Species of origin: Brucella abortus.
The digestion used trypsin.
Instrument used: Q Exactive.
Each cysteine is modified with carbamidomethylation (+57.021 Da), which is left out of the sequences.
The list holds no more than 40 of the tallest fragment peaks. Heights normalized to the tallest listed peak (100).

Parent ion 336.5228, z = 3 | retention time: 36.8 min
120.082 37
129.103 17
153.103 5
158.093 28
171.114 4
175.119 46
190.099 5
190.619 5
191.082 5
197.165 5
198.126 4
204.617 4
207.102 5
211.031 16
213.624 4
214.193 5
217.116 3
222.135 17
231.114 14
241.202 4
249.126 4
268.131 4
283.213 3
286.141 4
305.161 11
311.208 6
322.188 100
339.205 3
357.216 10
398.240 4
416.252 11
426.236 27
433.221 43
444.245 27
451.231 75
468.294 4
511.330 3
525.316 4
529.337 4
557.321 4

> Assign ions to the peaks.
175.12	y1
322.19	y2
451.23	y3
357.22	b3
444.25	b4
158.09	y1-17
305.16	y2-17
433.22	y3-18
217.12	y3-18(2+)
339.21	b3-18
426.24	b4-18
213.62	b4-18(2+)
214.19	a2
416.25	a4
120.08	F immonium

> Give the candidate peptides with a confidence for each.
KLDSLEFR
Posterior probability: 0.99

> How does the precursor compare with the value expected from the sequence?
m/z calculated: 336.5222. Resulting error: +1.8 ppm.